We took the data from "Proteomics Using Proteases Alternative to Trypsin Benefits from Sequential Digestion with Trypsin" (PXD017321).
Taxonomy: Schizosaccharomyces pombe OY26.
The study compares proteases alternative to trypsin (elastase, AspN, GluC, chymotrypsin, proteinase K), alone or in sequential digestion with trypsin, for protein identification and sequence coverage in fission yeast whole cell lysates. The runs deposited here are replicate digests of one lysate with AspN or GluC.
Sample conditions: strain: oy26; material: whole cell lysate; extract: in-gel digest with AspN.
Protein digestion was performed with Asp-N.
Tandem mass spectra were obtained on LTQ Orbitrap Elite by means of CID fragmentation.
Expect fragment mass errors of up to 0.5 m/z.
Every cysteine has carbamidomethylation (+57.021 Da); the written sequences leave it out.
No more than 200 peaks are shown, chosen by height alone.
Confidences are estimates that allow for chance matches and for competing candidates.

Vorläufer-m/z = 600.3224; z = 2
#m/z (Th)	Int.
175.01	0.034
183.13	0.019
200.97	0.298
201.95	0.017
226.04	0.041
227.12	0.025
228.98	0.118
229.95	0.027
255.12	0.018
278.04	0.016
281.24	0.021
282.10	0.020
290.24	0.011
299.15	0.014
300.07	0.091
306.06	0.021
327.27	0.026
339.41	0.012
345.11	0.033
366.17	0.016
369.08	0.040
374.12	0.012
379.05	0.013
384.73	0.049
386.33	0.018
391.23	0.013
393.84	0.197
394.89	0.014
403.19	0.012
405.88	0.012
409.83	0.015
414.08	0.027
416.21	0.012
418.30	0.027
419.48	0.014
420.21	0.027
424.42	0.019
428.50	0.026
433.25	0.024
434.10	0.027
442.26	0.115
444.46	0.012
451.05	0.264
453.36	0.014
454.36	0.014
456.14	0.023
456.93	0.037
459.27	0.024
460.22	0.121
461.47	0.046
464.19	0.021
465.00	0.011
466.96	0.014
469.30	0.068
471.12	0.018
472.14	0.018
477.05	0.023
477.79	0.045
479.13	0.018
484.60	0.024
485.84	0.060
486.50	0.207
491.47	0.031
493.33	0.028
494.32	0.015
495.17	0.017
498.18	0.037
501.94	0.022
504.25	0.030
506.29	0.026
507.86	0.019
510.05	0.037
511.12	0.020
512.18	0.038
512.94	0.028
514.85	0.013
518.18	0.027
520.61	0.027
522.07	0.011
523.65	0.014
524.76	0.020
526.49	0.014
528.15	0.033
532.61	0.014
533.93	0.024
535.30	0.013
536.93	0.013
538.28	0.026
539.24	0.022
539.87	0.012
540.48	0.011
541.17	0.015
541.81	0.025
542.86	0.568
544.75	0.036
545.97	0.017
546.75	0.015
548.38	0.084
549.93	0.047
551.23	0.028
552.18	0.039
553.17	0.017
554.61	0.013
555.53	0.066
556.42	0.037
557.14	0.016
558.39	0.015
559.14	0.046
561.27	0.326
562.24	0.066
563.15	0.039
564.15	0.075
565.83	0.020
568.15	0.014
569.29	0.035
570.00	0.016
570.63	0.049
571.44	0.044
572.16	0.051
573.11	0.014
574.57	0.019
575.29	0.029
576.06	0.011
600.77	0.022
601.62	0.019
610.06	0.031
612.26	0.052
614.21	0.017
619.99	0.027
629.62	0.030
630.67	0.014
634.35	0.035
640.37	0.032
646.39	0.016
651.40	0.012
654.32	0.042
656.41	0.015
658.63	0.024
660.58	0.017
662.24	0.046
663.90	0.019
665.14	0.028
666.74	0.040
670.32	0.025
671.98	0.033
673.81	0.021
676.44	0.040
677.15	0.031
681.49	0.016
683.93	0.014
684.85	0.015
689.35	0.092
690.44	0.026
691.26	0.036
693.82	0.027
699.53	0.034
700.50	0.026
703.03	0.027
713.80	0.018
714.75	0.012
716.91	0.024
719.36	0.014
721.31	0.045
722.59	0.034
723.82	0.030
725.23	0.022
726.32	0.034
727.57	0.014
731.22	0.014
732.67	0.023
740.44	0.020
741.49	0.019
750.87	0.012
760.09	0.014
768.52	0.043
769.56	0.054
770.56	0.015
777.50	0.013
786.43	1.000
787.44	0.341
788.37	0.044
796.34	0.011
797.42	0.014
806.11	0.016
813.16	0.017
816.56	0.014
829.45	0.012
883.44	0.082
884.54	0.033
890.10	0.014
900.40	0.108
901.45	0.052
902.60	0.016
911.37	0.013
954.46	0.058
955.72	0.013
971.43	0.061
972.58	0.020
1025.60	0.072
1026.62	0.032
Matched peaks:
  175.01 y1
  200.97 a2
  228.98 b2
  300.07 b3
  393.84 y7²⁺
  414.08 b4
  451.05 y8²⁺
  460.22 y4
  486.50 y9²⁺
  542.86 y10²⁺
  561.27 y5
  562.24 y5 isotope
  689.35 y6
  690.44 y6 isotope
  740.44 b7
  786.43 y7
  787.44 y7 isotope
  883.44 y8-NH3
  884.54 y8-NH3 isotope
  900.40 y8
  901.45 y8 isotope
  954.46 y9-NH3
Assignment: DLANPKTGIDR (confidence 99%)
Mods: none; Formula: C50H86N16O18; Calculated monoisotopic mass: 1198.6306 Da; Precursor error: -0.3 ppm; Explained intensity: 47%; Bond coverage: 8 of 10; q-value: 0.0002; Protein match: 1,3-beta-glucanosyltransferase gas2 (gas2, Q9USU5); Protein's organism: Schizosaccharomyces pombe; Order not shown by the fragments: G8-D10